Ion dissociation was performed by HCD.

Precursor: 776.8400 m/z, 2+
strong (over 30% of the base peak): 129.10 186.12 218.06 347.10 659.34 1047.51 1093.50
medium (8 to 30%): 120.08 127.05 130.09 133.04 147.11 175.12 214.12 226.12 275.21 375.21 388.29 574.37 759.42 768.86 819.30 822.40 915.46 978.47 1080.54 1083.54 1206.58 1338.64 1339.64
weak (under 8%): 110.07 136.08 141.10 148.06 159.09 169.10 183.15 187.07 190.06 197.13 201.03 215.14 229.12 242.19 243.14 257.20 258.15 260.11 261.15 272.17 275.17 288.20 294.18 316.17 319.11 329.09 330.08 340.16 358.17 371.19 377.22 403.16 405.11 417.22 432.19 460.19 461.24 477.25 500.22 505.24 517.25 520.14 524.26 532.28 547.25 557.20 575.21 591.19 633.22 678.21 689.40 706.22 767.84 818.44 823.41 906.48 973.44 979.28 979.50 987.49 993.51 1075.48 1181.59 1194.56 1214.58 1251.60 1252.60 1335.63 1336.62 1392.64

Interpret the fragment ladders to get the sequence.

The 2+ precursor at m/z 776.8400 corresponds to a neutral mass of 1551.665 Da.

The y series is read from the C-terminus and starts from water plus a proton (19.018):
y1 147.11: +128.09 = K
y2 275.21: +128.10 = K
y3 388.29: +113.08 = L/I
y4 574.37: +186.08 = W
y5 689.40: +115.03 = D
y6 818.44: +129.04 = E
y7 978.47: +160.03 = C(+57.02)
y8 1093.50: +115.03 = D
y9 1206.58: +113.08 = L/I
y10 1335.63: +129.05 = E
y11 1392.64: +57.01 = G
MH+ exceeds the last y ion by 160.03, corresponding to C(+57.02)

b series, reading in from the N-terminus, initial value a proton (1.007):
b2 218.06: +217.05 = tentatively C(+57.02) + G, order unknown
b3 347.10: +129.04 = E
b4 460.19: +113.09 = L/I
b5 575.21: +115.02 = D

Spectrum assigned to C[+57.0215]GEIDC[+57.0215]EDWIKK (calc. 1551.670 Da). The masses do not tell L from I, so that choice is not read from the ladders.

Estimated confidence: firm, 99%
Interpreted peaks: 129.10 y1-H2O; 130.09 y1-NH3; 133.04 a1; 147.11 y1; 159.09 immonium W; 187.07 GE internal; 190.06 a2; 215.14 EI-CO internal; 218.06 b2; 229.12 ID internal; 242.19 IK internal; 243.14 EI internal; 257.20 y2-H2O; 275.21 y2; 319.11 a3; 329.09 b3-H2O; 347.10 b3; 388.29 y3; 405.11 DC[+57.0215]E internal; 432.19 a4; 460.19 b4; 520.14 DC[+57.0215]ED internal; 547.25 y8++; 557.20 b5-H2O; 574.37 y4; 575.21 b5; 591.19 C[+57.0215]EDW internal; 689.40 y5; 767.84 prec-H2O++; 818.44 y6; 978.47 y7; 1075.48 y8-H2O; 1093.50 y8; 1206.58 y9; 1335.63 y10; 1392.64 y11